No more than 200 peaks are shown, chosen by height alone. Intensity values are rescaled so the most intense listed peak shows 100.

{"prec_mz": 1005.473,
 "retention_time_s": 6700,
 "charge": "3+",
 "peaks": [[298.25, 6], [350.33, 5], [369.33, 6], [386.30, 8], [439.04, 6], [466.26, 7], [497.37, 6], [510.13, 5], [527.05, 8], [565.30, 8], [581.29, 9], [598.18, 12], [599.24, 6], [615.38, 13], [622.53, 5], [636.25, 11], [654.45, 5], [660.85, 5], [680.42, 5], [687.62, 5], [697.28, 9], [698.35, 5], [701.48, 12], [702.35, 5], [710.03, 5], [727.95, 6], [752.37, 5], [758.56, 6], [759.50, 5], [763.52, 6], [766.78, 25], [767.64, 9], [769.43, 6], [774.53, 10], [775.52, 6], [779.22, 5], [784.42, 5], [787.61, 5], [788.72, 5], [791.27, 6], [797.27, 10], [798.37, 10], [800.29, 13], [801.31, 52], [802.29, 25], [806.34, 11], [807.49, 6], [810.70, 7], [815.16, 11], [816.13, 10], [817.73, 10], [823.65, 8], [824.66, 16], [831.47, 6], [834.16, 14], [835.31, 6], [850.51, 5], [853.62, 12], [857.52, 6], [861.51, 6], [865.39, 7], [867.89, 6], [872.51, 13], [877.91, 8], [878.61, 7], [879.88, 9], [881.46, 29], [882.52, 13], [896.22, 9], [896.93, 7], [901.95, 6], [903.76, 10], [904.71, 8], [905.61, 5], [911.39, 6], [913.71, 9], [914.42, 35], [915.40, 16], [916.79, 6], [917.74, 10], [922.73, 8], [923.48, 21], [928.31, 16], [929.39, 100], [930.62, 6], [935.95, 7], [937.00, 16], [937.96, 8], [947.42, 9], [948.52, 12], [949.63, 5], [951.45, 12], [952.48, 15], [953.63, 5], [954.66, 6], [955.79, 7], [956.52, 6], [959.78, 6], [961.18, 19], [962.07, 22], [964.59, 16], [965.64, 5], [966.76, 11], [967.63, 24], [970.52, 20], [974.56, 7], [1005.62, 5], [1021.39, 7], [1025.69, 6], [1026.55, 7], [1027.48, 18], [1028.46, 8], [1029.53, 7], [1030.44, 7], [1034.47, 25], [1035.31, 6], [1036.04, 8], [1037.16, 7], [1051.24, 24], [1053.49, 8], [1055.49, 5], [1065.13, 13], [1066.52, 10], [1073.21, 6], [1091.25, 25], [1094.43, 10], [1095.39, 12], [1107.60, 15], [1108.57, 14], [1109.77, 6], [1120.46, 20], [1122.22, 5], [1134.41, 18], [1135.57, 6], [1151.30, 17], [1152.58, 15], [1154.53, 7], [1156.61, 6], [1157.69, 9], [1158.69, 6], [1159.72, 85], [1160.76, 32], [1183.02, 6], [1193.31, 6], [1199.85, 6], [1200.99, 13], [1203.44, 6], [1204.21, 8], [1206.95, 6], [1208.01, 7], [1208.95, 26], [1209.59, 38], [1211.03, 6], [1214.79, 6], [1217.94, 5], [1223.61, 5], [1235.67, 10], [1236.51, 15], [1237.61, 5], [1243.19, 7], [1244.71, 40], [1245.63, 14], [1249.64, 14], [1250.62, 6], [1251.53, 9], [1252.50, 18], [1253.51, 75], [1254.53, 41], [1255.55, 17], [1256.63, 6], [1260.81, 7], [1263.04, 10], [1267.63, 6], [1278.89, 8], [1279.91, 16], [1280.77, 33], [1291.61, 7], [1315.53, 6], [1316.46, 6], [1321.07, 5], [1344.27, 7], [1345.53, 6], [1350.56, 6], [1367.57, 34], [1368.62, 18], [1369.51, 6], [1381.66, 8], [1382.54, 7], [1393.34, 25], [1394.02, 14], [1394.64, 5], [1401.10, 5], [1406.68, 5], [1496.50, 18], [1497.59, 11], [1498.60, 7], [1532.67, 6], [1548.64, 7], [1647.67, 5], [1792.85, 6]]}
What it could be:
- DNPEAAVHIFEGTHENPELIWNDNSR(+10) (confident, 99%)
Calculated monoisotopic mass: 3013.3830 Da | From protein: DnaJ homolog subfamily C member 13 (DNAJC13, O75165) | Stretches of unproven order: D1-N2, P3-A5, H14-E15, N22-R26
Interpreted peaks: {"929.39": "y24+++ or b9-H2O", "1159.72": "y19++", "1253.51": "y10", "801.31": "y6", "1254.53": "y10 isotope", "1244.71": "y21++", "914.42": "y7", "1367.57": "y11", "881.46": "b16++", "1208.95": "y20++", "802.29": "y6 isotope", "1091.25": "y18++", "1393.34": "y24++", "1034.47": "y17++", "1051.24": "b19++", "1368.62": "y11 isotope", "1027.48": "y8", "915.40": "y7 isotope", "1236.51": "y10-NH3", "1107.60": "b20++", "872.51": "b16-H2O++", "615.38": "y5", "806.34": "a8 or y20+++", "1094.43": "b10", "1066.52": "a10", "1235.67": "y21-H2O++ or y10-H2O", "947.42": "b9", "697.28": "b7", "1028.46": "y8 isotope", "1381.66": "b13", "1382.54": "b13 isotope", "1350.56": "y11-NH3", "867.89": "y14++", "1156.61": "y9", "1223.61": "b11", "1237.61": "y10-NH3 isotope", "1647.67": "b15", "698.35": "b7 isotope", "510.13": "b5-NH3"}

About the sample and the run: In terms of species, the sample is from Homo sapiens. Conditions of this sample: strain: RPE-1; material: cell lysate; extract: GFP nanotrap immunoprecipitation; silac channels: GFP (light), GFP-SNX3 (medium), GFP-SNX12 (heavy). Digestion protease: trypsin. The fragmentation method was CID, and the measurements were made on LTQ Orbitrap Velos. Fragments were measured at unit resolution, so match them within 0.5 m/z.